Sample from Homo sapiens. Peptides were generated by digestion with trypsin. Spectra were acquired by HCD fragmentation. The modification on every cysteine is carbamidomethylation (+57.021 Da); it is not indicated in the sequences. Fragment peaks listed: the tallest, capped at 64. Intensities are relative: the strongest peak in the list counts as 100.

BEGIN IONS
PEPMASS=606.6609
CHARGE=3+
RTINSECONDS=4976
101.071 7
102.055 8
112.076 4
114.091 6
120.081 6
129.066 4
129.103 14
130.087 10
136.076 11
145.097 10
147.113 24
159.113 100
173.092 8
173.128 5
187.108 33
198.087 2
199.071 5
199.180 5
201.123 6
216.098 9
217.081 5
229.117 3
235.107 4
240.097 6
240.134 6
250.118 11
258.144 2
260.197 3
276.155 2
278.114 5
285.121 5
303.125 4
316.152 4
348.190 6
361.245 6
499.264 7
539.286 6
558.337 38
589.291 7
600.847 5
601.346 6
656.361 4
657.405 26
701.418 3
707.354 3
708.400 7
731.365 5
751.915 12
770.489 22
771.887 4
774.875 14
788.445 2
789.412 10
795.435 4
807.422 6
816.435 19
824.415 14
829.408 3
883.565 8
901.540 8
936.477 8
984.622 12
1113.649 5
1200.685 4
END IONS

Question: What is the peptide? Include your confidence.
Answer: SVESSQSETLIVPRSAK
Confidence: 99%
Other possibilities: -

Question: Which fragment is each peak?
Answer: 101.07 is imm(Q); 102.06 is imm(E); 129.10 is y1-H2O+; 130.09 is y1-NH3+; 147.11 is y1+; 159.11 is a2+; 187.11 is b2+; 198.09 is internal-SQ-H2O; 199.07 is internal-ES-H2O; 201.12 is y2-NH3+; 216.10 is internal-SQ; 217.08 is internal-ES; 229.12 is internal-VE; 316.15 is b3+; 558.34 is y5+; 600.85 is y11++; 601.35 is y11++ isotope; 656.36 is y12-NH3++; 657.41 is y6+; 708.40 is y13++; 751.92 is y14++; 770.49 is y7+; 807.42 is y15-H2O++; 816.44 is y15++; 883.57 is y8+; 984.62 is y9+; 1113.65 is y10+; 1200.69 is y11+